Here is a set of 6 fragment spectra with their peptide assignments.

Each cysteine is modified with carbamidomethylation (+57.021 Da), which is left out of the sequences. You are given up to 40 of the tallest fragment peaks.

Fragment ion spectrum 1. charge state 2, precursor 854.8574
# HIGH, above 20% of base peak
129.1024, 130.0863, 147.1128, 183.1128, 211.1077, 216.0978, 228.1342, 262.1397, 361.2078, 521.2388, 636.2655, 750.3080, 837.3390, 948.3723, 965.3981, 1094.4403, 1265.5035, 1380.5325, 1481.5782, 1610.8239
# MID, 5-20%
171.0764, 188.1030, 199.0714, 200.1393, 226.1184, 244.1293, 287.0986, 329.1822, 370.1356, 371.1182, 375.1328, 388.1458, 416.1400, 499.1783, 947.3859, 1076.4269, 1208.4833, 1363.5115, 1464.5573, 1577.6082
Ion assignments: 228.1342 [b2]; 837.3390 [y7]; 262.1397 [y2]; 521.2388 [y4]; 147.1128 [y1]; 948.3723 [y8-NH3]; 216.0978 [int NT]; 1265.5035 [y11]; 750.3080 [y6]; 211.1077 [b2-NH3]; 1380.5325 [y12]; 965.3981 [y8]; 1481.5782 [y13]; 129.1024 [y1-H2O]; 636.2655 [y5]; 1094.4403 [y9]; 361.2078 [y3]; 130.0863 [y1-NH3]; 329.1822 [b3]; 1208.4833 [y10]; 188.1030 [int NT-CO]; 200.1393 [a2]; 1076.4269 [y9-H2O]; 388.1458 [int NTN[Deamidated]G]; 287.0986 [int N[Deamidated]GN]; 1464.5573 [y13-NH3]; 1577.6082 [y14-H2O]; 244.1293 [y2-H2O]; 416.1400 [int N[Deamidated]GNE]; 375.1328 [int DCV]; 947.3859 [y8-H2O]; 1363.5115 [y12-NH3]
Likeliest peptide: INTN[Deamidated]GNEQSNDCVDK [0.90]
PTMs: deamidation on N4; Formula: C65H105N21O31S

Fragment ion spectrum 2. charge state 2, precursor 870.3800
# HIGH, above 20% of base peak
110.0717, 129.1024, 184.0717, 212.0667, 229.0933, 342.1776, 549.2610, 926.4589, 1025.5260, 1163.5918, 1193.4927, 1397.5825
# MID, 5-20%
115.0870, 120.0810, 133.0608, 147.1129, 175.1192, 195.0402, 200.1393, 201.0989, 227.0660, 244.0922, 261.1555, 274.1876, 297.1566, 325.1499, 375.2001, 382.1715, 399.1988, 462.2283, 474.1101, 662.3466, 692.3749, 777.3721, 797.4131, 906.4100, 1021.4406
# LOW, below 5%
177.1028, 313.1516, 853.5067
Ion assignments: 229.0933 [b2]; 212.0667 [b2-NH3]; 1397.5825 [y13]; 549.2610 [y5]; 342.1776 [b3]; 1193.4927 [y11]; 129.1024 [y1-H2O]; 120.0810 [immonium F]; 462.2283 [y4]; 662.3466 [y6]; 325.1499 [b3-NH3]; 201.0989 [a2]; 261.1555 [y2]; 1021.4406 [y9]; 382.1715 [b4-NH3]; 147.1129 [y1]; 777.3721 [y7]; 375.2001 [y3]; 399.1988 [b4]; 906.4100 [y8]
Likeliest peptide: NNIGFGDDEDLSSNNK picked at isotope +1 [0.99]
PTMs: none; Formula: C70H107N21O31; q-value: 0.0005

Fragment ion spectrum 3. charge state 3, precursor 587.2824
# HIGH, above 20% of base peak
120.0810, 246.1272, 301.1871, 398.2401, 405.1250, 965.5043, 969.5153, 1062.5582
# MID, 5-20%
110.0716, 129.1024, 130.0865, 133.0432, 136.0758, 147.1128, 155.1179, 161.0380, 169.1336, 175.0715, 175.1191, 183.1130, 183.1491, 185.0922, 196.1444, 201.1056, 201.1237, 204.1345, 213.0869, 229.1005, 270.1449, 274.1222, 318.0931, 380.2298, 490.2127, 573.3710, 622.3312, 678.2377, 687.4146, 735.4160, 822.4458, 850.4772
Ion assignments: 246.1272 [a2]; 398.2401 [y4]; 120.0810 [immonium F]; 405.1250 [int SSDD]; 301.1871 [y3]; 969.5153 [y9]; 822.4458 [y8]; 110.0716 [immonium H]; 133.0432 [a1]; 274.1222 [b2]; 147.1128 [y1]; 129.1024 [y1-H2O]; 175.0715 [int SS]; 318.0931 [int SDD]; 380.2298 [y4-H2O]; 201.1237 [int IS]; 622.3312 [y6]; 678.2377 [b6]; 183.1130 [int IS-H2O]; 735.4160 [y7]; 130.0865 [y1-NH3]; 204.1345 [y2]
Likeliest peptide: CISSDDIFSLSHPPGK [0.99]
PTMs: only the fixed ones; Formula: C76H118N20O26S; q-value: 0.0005

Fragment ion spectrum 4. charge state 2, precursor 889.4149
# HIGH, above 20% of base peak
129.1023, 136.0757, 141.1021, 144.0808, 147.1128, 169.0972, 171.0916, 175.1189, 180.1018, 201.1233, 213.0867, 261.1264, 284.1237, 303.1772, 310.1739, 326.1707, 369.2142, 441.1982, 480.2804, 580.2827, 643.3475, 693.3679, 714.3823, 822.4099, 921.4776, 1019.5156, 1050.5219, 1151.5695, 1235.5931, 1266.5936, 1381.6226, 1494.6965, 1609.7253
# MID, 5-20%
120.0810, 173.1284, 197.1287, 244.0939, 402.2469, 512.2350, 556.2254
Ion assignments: 284.1237 [b3]; 213.0867 [int PD]; 1381.6226 [y12]; 921.4776 [y8]; 1151.5695 [y10]; 822.4099 [y7]; 175.1189 [y1]; 1266.5936 [y11]; 1050.5219 [y9]; 580.2827 [y5]; 141.1021 [a2]; 441.1982 [int PDLD]; 693.3679 [y6]; 201.1233 [int IS]; 326.1707 [int PDL]; 1609.7253 [y14]; 169.0972 [b2]; 1494.6965 [y13]; 303.1772 [y3]; 556.2254 [int PDLDD]; 512.2350 [b5]; 173.1284 [int IS-CO]
Likeliest peptide: APDLDDTEVEISW[Trp->Kynurenin]GAR [0.90]
PTMs: oxidation to kynurenine on W13; Formula: C75H116N20O30; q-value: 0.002

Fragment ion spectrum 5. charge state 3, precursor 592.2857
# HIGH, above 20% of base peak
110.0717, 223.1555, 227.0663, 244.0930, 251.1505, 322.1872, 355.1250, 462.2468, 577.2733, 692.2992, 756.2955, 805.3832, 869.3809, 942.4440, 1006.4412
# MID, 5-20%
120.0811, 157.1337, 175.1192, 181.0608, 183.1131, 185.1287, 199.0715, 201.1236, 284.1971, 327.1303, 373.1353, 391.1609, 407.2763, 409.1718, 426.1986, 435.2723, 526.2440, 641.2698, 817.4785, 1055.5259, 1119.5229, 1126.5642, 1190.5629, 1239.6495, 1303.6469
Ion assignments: 110.0717 [immonium H]; 355.1250 [b3-H2O]; 942.4440 [y8-CH4SO]; 1006.4412 [y8]; 251.1505 [int LH]; 805.3832 [y7-CH4SO]; 692.2992 [y6-CH4SO]; 322.1872 [int ALH]; 227.0663 [b2-H2O]; 223.1555 [int LH-CO]; 462.2468 [y4-CH4SO]; 577.2733 [y5-CH4SO]; 756.2955 [y6]; 869.3809 [y7]; 244.0930 [int DQ]; 526.2440 [y4]; 641.2698 [y5]; 175.1192 [y1]; 1190.5629 [y10]; 1126.5642 [y10-CH4SO]; 1239.6495 [y11-CH4SO]; 435.2723 [int IALH]; 185.1287 [int IA]; 1303.6469 [y11]; 1055.5259 [y9-CH4SO]; 373.1353 [b3]; 1119.5229 [y9]; 120.0811 [immonium F]; 284.1971 [int VIA]; 157.1337 [int IA-CO]
Likeliest peptide: EDQVIALHIDN[Deamidated]GFM[Oxidation]R [0.99]
PTMs: deamidation on N11 and oxidation on M14; Formula: C76H119N21O26S; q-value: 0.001

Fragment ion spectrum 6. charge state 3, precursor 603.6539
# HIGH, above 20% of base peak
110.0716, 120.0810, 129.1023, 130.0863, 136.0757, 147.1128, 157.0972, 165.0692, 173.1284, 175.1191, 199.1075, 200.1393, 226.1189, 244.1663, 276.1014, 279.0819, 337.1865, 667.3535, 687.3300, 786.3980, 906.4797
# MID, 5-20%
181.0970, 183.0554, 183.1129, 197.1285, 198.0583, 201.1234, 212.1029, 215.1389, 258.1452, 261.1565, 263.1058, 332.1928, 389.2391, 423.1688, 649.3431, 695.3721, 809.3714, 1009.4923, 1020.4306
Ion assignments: 129.1023 [y1-H2O]; 147.1128 [y1]; 244.1663 [y2]; 667.3535 [b7]; 687.3300 [y6]; 130.0863 [y1-NH3]; 786.3980 [y7]; 906.4797 [b10-H2O]; 258.1452 [int IGS]; 649.3431 [b7-H2O]
Likeliest peptide: RGPPASTIGSVVGQEEPK [0.90]
PTMs: none; Formula: C77H129N23O27; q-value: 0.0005

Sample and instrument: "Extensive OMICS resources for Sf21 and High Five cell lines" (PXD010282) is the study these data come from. Species in the dataset: Spodoptera frugiperda and Trichoplusia ni. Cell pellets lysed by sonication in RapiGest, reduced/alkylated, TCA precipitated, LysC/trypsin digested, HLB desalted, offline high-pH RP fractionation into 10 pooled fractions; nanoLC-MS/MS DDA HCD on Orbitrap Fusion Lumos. Protease for the digest: trypsin. Peaks come from MaxQuant's processed lists, in which most multiply charged fragments are given as 1+.